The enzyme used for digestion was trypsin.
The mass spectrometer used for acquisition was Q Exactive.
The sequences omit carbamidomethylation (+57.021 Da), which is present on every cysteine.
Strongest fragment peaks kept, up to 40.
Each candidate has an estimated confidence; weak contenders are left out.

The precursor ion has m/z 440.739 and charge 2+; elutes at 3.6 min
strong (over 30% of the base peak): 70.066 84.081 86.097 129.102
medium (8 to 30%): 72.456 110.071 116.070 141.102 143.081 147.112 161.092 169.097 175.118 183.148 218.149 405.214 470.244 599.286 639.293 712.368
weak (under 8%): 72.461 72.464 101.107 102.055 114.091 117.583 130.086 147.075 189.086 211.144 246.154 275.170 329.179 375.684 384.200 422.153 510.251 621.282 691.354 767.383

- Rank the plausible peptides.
  LKEYEAK (confident, 99%)

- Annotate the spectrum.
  {"imm K-17": 84.081, "imm L/I": 86.097, "imm K": 101.107, "imm E": 102.055, "y1-18": 129.102, "y1-17": 130.086, "y1": 147.112, "y2": 218.149, "y3-18": 329.179, "y6-17^2+": 375.684, "y6^2+": 384.200, "int. EYE": 422.153, "y4": 510.251, "y5-18": 621.282, "y5": 639.293, "y6": 767.383}